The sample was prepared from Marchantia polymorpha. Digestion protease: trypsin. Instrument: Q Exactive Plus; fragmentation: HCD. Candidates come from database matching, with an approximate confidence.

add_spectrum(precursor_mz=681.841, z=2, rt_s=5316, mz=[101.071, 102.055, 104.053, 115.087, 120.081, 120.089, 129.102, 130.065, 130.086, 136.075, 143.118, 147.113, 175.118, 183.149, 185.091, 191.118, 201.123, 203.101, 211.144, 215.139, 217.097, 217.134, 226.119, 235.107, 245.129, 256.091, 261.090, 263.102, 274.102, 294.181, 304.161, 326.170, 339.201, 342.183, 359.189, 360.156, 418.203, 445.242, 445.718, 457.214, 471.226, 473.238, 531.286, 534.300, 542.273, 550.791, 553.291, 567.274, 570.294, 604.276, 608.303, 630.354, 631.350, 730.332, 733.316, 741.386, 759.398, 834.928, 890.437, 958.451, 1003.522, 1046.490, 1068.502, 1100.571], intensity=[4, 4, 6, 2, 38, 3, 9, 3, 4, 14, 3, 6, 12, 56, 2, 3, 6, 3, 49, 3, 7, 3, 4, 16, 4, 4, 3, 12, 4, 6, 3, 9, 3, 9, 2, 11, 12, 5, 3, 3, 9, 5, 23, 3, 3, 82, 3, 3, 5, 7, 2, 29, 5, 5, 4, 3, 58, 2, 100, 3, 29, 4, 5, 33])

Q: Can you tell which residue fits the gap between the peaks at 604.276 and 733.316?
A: The spacing of 129.040 matches glutamate (E), whose residue mass is 129.043.

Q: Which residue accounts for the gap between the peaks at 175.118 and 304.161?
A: A gap of 129.043 fits glutamate (E), residue mass 129.043.

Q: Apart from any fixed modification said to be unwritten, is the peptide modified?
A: No modifications to list.

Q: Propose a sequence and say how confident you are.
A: FDPLMEVLNER
Estimated confidence: high
Other candidates: n/a

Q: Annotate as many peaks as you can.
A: 890.437 is y7, 550.791 is y9^2+, 759.398 is y6, 183.149 is int. PL-28, 211.144 is int. PL, 120.081 is imm. F, 1100.571 is y9, 630.354 is y5, 1003.522 is y8, 531.286 is y4, 235.107 is a2, 263.102 is b2, 175.118 is y1, 418.203 is y3, 360.156 is b3, 471.226 is int. PLME, 326.170 is int. DPL, 342.183 is int. PLM, 604.276 is b5, 104.053 is imm. M, 473.238 is b4, 445.242 is a4, 570.294 is int. PLMEV, 245.129 is int. LM, 733.316 is b6, 102.055 is imm. E, 304.161 is y2, 261.090 is int. ME, 542.273 is y9-17^2+, 741.386 is y6-18, 445.718 is y7^2+, 457.214 is int. DPLM, 608.303 is y10^2+

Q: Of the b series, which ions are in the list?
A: b2, b3, b4, b5 and b6.

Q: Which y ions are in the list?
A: y1, y2, y3, y4, y5, y6, y7, y8, y9 and y10.

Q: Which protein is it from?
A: Amidohydrolase-related domain-containing protein (MARPO_0025s0022, A0A2R6XB83), residues 192 to 202.

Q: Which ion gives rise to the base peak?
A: The peak at m/z 890.437 is assigned to y7, which represents the last 7 residues (MEVLNER), charge 1+.